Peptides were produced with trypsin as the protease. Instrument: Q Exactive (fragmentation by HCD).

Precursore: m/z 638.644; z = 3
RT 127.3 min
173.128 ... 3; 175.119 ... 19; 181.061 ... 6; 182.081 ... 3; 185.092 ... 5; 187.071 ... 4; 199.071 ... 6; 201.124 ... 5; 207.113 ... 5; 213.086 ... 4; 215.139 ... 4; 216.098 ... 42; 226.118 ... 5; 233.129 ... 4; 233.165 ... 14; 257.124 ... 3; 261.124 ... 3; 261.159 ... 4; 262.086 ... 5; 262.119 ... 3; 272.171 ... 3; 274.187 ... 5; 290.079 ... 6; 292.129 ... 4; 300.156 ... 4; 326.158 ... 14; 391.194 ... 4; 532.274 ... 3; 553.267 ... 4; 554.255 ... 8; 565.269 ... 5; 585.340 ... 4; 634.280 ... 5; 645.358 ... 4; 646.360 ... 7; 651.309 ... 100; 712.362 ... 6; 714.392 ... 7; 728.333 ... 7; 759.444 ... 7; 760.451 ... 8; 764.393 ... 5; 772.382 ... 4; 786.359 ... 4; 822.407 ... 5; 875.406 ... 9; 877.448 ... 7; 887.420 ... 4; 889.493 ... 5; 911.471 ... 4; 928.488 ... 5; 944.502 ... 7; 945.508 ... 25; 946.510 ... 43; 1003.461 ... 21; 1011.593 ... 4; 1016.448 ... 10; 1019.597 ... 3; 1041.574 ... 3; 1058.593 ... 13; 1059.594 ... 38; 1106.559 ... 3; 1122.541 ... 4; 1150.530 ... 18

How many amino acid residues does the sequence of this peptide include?
15 residues in total.

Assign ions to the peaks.
175.119 (y(1)), 326.158 (y(5)²⁺), 391.194 (y(3)), 554.255 (y(4)), 565.269 (b(5)), 634.280 (y(5)-NH3), 651.309 (y(5)), 728.333 (b(6)), 764.393 (y(6)), 875.406 (b(7)), 911.471 (y(7)), 1003.461 (b(8)), 1122.541 (a(9)), 1150.530 (b(9))

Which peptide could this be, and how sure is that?
AENLHYFQFIPYTDR
Confidence: 99%

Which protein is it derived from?
NADH-quinone oxidoreductase subunit C/D 2 (nuoC2, O67335), residues 243 to 257.

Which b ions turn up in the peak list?
b5, b6, b7, b8 and b9.

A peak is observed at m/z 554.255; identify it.
Ion y(4) is the peak at m/z 554.255: the last 4 residues (YTDR), charge 1+.

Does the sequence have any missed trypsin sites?
None.